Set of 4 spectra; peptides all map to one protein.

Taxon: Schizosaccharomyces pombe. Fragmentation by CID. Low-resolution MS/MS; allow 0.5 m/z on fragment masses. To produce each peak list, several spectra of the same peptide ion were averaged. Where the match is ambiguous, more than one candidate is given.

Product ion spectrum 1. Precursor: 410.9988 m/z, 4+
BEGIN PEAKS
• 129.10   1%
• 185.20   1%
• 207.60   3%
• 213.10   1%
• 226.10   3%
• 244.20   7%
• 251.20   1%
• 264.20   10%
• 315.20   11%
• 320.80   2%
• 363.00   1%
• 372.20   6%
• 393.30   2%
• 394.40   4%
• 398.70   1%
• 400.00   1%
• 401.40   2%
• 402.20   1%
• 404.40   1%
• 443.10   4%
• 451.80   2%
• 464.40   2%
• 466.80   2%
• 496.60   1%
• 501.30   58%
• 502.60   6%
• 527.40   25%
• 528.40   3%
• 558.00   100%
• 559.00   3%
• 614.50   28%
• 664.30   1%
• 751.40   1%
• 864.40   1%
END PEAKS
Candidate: IHPPKDVDVILVAPK - 99%
Interpreted peaks:
b10++: 558.00
b9++: 501.30
b11++: 614.50
y5: 527.40
y3: 315.20
y5++: 264.20
y2: 244.20
b7++: 394.40
y5 isotope: 528.40
y4++: 207.60
y2-H2O: 226.10
y13+++: 464.40

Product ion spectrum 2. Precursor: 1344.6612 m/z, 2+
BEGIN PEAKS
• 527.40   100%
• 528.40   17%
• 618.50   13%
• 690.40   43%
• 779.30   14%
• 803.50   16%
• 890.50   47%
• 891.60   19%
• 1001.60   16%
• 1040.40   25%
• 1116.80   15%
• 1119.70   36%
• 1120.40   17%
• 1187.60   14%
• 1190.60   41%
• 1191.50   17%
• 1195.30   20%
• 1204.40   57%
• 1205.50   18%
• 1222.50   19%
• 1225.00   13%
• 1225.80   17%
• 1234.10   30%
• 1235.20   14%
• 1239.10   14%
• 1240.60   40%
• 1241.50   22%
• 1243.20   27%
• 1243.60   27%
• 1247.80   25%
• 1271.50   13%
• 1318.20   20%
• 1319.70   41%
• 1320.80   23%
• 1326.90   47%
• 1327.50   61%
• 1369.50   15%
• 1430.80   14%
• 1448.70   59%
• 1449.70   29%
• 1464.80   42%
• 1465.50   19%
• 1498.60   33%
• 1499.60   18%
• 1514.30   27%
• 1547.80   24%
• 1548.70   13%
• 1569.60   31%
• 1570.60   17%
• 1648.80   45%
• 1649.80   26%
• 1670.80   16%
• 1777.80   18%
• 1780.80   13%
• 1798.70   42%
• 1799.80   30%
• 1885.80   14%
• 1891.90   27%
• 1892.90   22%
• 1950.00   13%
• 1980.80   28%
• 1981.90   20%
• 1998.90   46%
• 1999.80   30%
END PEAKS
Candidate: GHSPAEAFNETVEEATQSLYPLIGK - 99%
Interpreted peaks:
y5: 527.40
y13: 1448.70
y22++: 1204.40
y8: 890.50
b19: 1998.90
y15: 1648.80
y6: 690.40
b17: 1798.70
y11: 1190.60
y12: 1319.70
b12: 1240.60
y10: 1119.70
b14: 1498.60
b15: 1569.60
b19 isotope: 1999.80
b17 isotope: 1799.80
y13 isotope: 1449.70
b19-H2O: 1980.80
y17: 1891.90
b23++: 1243.20
y15 isotope: 1649.80
y23++: 1247.80
b10: 1040.40
y14: 1547.80
y12 isotope: 1320.80
y17 isotope: 1892.90
b12 isotope: 1241.50
b19-H2O isotope: 1981.90
b12-H2O: 1222.50
y8 isotope: 891.60
y16: 1777.80
b14 isotope: 1499.60
y5 isotope: 528.40
y11 isotope: 1191.50
b15 isotope: 1570.60
y7: 803.50
y9-NH3: 1001.60
b16: 1670.80
b13: 1369.50
b18: 1885.80
b8-H2O: 779.30
y13-H2O: 1430.80
b17-H2O: 1780.80
y14 isotope: 1548.70

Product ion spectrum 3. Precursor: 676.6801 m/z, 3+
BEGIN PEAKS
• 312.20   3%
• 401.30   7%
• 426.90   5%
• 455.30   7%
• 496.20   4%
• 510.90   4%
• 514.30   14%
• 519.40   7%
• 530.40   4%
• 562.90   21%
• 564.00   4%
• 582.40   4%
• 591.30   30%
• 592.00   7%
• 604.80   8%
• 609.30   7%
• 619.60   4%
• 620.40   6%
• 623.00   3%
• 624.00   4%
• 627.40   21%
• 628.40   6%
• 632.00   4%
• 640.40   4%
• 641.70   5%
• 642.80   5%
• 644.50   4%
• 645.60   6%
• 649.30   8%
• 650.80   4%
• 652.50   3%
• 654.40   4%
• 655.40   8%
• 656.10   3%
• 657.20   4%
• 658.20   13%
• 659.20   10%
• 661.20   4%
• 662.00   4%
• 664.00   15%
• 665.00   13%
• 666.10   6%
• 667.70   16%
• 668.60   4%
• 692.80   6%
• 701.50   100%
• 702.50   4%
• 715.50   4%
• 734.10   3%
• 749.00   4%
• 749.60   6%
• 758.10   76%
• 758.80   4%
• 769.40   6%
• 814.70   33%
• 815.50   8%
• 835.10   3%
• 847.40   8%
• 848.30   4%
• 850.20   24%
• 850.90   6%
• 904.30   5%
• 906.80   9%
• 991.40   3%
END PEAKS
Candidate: DTLAIIGYGSQGHGQGLNAR - 99%
Interpreted peaks:
y14++: 701.50
y15++: 758.10
y16++: 814.70
y12++: 591.30
y17++: 850.20
y11++: 562.90
b6: 627.40
y13-H2O++: 664.00
b5: 514.30
y6: 658.20
y18++: 906.80
b8: 847.40
y18+++: 604.80
b4: 401.30
b6 isotope: 628.40
y7: 715.50
y5: 530.40
b8 isotope: 848.30
b3-H2O: 312.20
b10: 991.40

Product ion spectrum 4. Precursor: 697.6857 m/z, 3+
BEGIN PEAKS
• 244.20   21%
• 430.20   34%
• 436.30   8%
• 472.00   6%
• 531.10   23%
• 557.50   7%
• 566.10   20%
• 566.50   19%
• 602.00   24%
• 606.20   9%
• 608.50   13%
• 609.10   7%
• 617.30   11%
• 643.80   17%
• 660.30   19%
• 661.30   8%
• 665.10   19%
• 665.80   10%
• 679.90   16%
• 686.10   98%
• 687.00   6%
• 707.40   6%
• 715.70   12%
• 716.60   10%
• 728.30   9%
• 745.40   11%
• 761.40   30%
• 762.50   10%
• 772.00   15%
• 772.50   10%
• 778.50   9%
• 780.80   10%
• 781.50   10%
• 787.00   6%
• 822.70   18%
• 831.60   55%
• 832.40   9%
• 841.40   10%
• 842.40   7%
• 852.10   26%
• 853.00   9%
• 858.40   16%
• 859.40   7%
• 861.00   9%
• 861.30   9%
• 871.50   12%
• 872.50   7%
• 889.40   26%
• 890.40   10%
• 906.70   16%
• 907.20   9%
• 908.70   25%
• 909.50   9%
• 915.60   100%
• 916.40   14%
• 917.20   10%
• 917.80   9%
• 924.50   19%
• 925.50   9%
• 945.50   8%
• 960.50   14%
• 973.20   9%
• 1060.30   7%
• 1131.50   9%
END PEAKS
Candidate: GSIIM[Oxidation]NLLSDAAQTETWPK - 99%
Interpreted peaks:
b17-H2O++: 915.60
b16++: 831.60
y3: 430.20
y6: 761.40
y7: 889.40
b12++: 602.00
y2: 244.20
b11++: 566.50
y5: 660.30
b17++: 924.50
b8: 858.40
b15-H2O++: 772.00
y8: 960.50
y11++: 617.30
b7: 745.40
b8-NH3: 841.40
y6 isotope: 762.50
b13++: 665.80
y7 isotope: 890.40
b15++: 780.80
b18++: 973.20
y15++: 861.00
b7-NH3: 728.30
b11: 1131.50
y5 isotope: 661.30
b9: 945.50
b8 isotope: 859.40
b8-NH3 isotope: 842.40
b11-H2O++: 557.50
b14-H2O++: 707.40

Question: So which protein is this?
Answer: Probable ketol-acid reductoisomerase, mitochondrial (ilv5, P78827).

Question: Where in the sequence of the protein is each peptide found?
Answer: DTLAIIGYGSQGHGQGLNAR (85-104), GSIIMNLLSDAAQTETWPK (145-163), IHPPKDVDVILVAPK (190-204), GHSPAEAFNETVEEATQSLYPLIGK (289-313).

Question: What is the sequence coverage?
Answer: Coverage: 79 of 404 residues, 20%.